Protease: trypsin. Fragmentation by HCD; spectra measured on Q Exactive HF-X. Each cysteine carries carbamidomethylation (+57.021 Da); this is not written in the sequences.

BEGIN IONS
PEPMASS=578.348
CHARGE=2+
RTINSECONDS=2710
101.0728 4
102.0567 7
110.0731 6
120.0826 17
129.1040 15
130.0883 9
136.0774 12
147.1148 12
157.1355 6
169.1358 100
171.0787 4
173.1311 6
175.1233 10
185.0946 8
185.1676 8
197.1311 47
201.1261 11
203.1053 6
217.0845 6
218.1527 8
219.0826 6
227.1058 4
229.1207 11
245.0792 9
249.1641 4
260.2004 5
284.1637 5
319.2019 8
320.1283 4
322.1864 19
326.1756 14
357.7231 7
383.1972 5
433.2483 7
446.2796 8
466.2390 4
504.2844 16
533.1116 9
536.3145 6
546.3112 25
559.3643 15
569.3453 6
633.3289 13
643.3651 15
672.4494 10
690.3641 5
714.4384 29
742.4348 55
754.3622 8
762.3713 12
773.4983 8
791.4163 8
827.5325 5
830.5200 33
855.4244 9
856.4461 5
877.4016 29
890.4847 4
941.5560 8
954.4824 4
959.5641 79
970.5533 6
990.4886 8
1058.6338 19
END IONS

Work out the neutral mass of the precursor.
1154.681 Da, from (m/z − 1.00728) × 2.

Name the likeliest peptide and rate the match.
#1 PVEGTILTVAR (confidence 99%)

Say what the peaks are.
175.12  y1
446.28  y4
559.36  y5
672.45  y6
773.50  y7
830.52  y8
959.56  y9
1058.63  y10
197.13  b2
326.18  b3
383.20  b4
941.56  y9-H2O
466.24  b5-H2O
169.14  a2
569.35  precursor-H2O++
173.13  int. TV-CO
201.13  int. TV
229.12  int. VE
102.06  E immonium

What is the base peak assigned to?
Assignment for m/z 169.1358: a2, i.e. the first 2 residues (PV), charge 1+, minus CO.

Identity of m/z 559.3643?
Peak m/z 559.3643 -> y5: the last 5 residues (LTVAR), charge 1+.

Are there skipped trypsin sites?
No site was missed.

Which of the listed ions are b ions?
b2, b3 and b4.